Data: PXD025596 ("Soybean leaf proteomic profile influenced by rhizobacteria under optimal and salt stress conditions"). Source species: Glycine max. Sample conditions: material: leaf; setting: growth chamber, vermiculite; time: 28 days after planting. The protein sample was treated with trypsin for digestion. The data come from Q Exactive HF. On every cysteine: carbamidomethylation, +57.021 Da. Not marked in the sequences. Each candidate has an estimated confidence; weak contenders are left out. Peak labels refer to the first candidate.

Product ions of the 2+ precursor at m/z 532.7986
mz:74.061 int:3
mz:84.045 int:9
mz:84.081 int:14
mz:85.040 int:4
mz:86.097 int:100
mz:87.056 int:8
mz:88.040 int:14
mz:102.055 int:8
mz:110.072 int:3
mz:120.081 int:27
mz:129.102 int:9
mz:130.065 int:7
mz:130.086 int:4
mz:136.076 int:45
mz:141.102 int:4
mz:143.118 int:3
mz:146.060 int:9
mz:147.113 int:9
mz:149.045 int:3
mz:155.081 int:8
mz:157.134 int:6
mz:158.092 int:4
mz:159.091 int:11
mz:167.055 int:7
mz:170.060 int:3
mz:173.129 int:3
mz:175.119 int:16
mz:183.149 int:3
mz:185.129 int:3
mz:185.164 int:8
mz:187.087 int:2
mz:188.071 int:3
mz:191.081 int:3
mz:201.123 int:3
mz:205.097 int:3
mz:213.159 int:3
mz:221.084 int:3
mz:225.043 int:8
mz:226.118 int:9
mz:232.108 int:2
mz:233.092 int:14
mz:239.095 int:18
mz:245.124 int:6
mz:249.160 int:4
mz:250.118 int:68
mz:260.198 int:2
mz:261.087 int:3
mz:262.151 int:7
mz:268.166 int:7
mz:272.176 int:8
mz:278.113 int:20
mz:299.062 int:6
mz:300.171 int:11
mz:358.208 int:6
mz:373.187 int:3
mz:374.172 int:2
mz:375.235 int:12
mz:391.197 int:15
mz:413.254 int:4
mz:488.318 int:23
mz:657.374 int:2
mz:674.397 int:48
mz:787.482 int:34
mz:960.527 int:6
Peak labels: {"imm. L/I": 86.097, "a(1)": 87.056, "imm. Y": 136.076, "y(1)-NH3": 158.092, "imm. W": 159.091, "int. LS-CO": 173.129, "y(1)": 175.119, "int. LS": 201.123, "y(2)-NH3": 245.124, "a(2)": 250.118, "b(2)-NH3": 261.087, "y(2)": 262.151, "int. LW-CO": 272.176, "b(2)": 278.113, "int. LW": 300.171, "y(3)-NH3": 358.208, "b(3)-H2O": 373.187, "b(3)-NH3": 374.172, "y(3)": 375.235, "b(3)": 391.197, "int. LWI": 413.254, "y(4)": 488.318, "y(5)-NH3": 657.374, "y(5)": 674.397, "y(6)": 787.482}
Call: NYLWILSR
Estimated confidence: firm
Lower-ranked matches: n/a
Modified residues: none
Formula: C51H77N13O12
Calculated monoisotopic mass: 1063.5815 Da
Precursor error: +1.1 ppm
Matched intensity: 64%
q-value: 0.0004
Neutral mass: 1063.583 Da